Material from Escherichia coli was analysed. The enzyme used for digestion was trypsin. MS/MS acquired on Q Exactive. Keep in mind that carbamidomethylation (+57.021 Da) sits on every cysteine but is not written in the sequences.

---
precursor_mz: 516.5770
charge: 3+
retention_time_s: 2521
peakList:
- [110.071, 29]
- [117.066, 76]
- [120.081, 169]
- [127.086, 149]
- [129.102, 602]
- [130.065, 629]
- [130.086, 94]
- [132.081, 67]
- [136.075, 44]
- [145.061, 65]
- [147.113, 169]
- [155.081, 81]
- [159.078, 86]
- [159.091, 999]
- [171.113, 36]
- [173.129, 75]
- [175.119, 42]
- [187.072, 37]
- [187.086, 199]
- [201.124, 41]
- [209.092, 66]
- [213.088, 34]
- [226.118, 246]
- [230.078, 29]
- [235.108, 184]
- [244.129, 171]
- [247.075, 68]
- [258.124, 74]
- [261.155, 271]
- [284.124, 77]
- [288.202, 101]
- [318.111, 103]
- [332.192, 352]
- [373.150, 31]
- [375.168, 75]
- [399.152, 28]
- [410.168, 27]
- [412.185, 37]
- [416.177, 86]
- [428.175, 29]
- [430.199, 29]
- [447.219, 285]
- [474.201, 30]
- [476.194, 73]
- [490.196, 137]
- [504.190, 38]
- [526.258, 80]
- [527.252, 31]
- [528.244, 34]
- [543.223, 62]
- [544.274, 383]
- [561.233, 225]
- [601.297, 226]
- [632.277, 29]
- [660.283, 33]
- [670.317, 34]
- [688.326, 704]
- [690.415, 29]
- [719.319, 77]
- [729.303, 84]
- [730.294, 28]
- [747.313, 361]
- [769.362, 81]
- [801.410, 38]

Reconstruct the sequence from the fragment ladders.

The precursor sits at m/z 516.5770 with charge 3+, so the neutral mass is 1546.709 Da.

y-ion ladder, read starting at the C-terminus, from H2O plus a proton (19.018):
y1 147.113: +128.095 = K
y2 261.155: +114.042 = N
y3 332.192: +71.037 = A
y4 447.219: +115.027 = possibly D
y5 544.274: +97.055 = P
y6 601.297: +57.023 = G
y7 688.326: +87.029 = S
y8 801.410: +113.084 = L/I
Beyond the last y ion, up to the whole peptide (MH+): 746.31 = an unread stretch

Reading from the N-terminal end, the b series starts at a proton (1.007):
b2 244.129: +243.122 = a gap consistent with D + K, or R + S
b3 375.168: +131.039 = M
b4 490.196: +115.028 = D
b5 561.233: +71.037 = A
b6 747.313: +186.080 = W

Sequence with mass gaps: [gap 243.122]MDAWLSGP[gap 115.027]ANK. Read L as L or I.

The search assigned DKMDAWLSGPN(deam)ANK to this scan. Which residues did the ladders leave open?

243.122 Da is DK, whose residues add up to 243.122.
115.027 Da is N(deam), whose residues add up to 115.027.
Total: 1546.709 Da calculated, 1546.709 Da from the precursor.

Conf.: 98%
Peak assignments:
* 117.066 = internal SG-CO
* 127.086 = internal GP-CO
* 129.102 = y1-H2O
* 130.086 = y1-NH3
* 145.061 = internal SG
* 147.113 = y1
* 155.081 = internal GP
* 159.078 = internal DA-CO
* 159.091 = imm. W
* 173.129 = internal LS-CO
* 187.072 = internal DA
* 201.124 = internal LS
* 213.088 = internal PN(deam)
* 226.118 = b2-H2O
* 244.129 = b2
* 247.075 = internal MD
* 258.124 = internal AW
* 261.155 = y2
* 284.124 = internal PN(deam)A
* 318.111 = internal MDA
* 332.192 = y3
* 373.150 = internal DAW
* 375.168 = b3
* 447.219 = y4
* 490.196 = b4
* 504.190 = internal MDAW
* 543.223 = b5-H2O
* 544.274 = y5
* 561.233 = b5
* 601.297 = y6
* 670.317 = y7-H2O
* 688.326 = y7
* 719.319 = a6
* 729.303 = b6-H2O
* 747.313 = b6
* 801.410 = y8